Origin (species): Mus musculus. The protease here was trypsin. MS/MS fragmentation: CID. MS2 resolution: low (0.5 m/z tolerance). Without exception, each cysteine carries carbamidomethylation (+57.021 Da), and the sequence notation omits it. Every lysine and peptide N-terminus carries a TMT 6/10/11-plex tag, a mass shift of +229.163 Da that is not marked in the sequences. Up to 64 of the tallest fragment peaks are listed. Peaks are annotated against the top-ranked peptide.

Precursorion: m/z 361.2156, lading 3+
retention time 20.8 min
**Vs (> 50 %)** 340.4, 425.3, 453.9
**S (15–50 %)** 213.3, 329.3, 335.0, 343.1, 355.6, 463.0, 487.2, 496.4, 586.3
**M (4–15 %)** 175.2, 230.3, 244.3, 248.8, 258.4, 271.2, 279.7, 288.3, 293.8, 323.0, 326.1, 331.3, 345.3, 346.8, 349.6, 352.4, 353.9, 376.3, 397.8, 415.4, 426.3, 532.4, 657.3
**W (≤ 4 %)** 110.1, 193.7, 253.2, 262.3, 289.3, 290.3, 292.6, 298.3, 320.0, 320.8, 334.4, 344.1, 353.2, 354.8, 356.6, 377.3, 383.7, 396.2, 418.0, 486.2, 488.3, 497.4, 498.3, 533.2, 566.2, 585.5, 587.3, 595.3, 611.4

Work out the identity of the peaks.
y(1) +R (175.2) | y(2) +I (288.3) | y(3) +H (425.3) | y(3)^2 (213.3) | y(4) +A (496.4) | y(4)^2 (248.8) | y(5) +V (595.3) | y(5)^2 (298.3) | b(2) +EQ (487.2) | b(2)^2 (244.3) | b(3) +V (586.3) | b(4) +A (657.3) | b(4)^2 (329.3) | b(5)^2 +H (397.8) | a(1) (331.3) | parent-H2O^3 (355.6) | y(3) 13C (426.3) | b(2) 13C (488.3) | y(4) 13C (497.4) | b(3) 13C (587.3)

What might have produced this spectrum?
EQVAHIR
Confidence: 0.99
Other contenders: none

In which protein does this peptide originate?
Serine/threonine-protein kinase 38-like (Stk38l, Q7TSE6), residues 130 to 136.